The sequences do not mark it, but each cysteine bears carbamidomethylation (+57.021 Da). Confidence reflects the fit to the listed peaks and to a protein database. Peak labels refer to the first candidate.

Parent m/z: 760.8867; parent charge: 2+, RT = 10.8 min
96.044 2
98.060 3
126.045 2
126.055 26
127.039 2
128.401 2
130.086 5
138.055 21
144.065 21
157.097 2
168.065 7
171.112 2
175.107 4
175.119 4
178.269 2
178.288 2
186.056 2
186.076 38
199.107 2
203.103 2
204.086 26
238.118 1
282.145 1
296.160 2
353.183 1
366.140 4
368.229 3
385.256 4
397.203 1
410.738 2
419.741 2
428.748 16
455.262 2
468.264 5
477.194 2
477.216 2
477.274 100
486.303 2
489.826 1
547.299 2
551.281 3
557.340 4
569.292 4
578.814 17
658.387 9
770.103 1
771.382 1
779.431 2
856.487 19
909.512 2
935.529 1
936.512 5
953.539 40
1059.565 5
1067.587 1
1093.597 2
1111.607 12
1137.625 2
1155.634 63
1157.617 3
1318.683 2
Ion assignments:
  175.119 y1 +R
  385.256 y3 +PI
  486.303 y4 +T
  557.340 y5 +A
  658.387 y6 +T
  856.487 y8 +PT
  428.748 y8^2+
  953.539 y9 +P
  477.274 y9^2+
  203.103 b2 +TT
  397.203 b4 +PP
  771.382 b8
  368.229 y3-17
  419.741 y8-18^2+
  935.529 y9-18
  936.512 y9-17
  468.264 y9-18^2+
  282.145 b3-18
  175.107 a2
  138.055 HexNAc fragment
  144.065 HexNAc fragment
  168.065 HexNAc-2H2O
  186.076 HexNAc-H2O
  204.086 HexNAc
  366.140 HexHexNAc
  1155.634 Y0
  171.112 int TP-28
  199.107 int TP
  296.160 int TPP
  569.292 int PPTTAT
Rank 1: TTPPTTATPIR and O-linked sugar of composition HexNAc1Hex1 (+365.132 Da), position not fixed by the fragments
Match confidence: 90%
Also possible: none in contention
Precursor neutral mass: 1519.759 Da

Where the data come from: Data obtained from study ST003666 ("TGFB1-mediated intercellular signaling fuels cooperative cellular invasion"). Sampled organism(s): Homo sapiens. Sample conditions: material: conditioned medium; strain: leader subpopulation. The peptides come from proteins digested with trypsin. The fragmentation method was HCD, and the measurements were made on Thermo Orbitrap Fusion Lumos Tribrid.